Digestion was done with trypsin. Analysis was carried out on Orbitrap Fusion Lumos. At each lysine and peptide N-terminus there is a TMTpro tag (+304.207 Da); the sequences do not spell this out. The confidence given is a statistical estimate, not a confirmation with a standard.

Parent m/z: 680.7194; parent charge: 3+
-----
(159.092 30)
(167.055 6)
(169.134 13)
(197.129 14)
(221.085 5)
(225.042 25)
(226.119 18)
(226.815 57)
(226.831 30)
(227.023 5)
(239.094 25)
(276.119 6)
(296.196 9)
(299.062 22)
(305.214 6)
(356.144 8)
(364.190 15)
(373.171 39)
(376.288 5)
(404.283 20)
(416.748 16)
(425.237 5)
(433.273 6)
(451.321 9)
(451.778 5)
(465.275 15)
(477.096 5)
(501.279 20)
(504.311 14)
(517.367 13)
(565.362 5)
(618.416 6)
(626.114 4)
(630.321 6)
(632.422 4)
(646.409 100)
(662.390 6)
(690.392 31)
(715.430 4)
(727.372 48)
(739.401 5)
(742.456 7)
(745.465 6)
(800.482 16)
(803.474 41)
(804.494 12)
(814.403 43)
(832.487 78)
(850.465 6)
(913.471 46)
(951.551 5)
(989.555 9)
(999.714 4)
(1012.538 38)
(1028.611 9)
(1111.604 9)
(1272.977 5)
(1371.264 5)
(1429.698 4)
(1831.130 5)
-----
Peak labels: 501.279 = y5, 630.321 = y6 +E, 727.372 = y7 +P, 364.190 = y7²⁺, 814.403 = y8 +S, 913.471 = y9 +V, 1012.538 = y10 +V, 1111.604 = y11 +V, 404.283 = b1 +V, 517.367 = b2 +L, 646.409 = b3 +E, 832.487 = b4 +W, 1028.611 = b6 +PV, 376.288 = a1, 618.416 = a3, 804.494 = a4, 169.134 = int. PV-CO, 197.129 = int. PV, 296.196 = int. PVV, 159.092 = imm W, 305.214 = tag ion
Best candidate: VLEWPVVVSPEGTAPR (confidence 0.99)
Modifications: only the fixed ones
Molecular formula: C88[13C]7H151N21[15N]2O26
Error: -0.6 ppm
Cleavages seen: 11 of 15
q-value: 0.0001
Precursor neutral mass: 2039.136 Da
Residues whose order the peaks leave open: G12-R16
Looks chimeric with: GAAWLWPQE, charge 2, m/z 681.36; its peaks: 276.119 = y2, 373.171 = y3, 433.273 = b2, 504.311 = b3, 690.392 = b4, 803.474 = b5, 989.555 = b6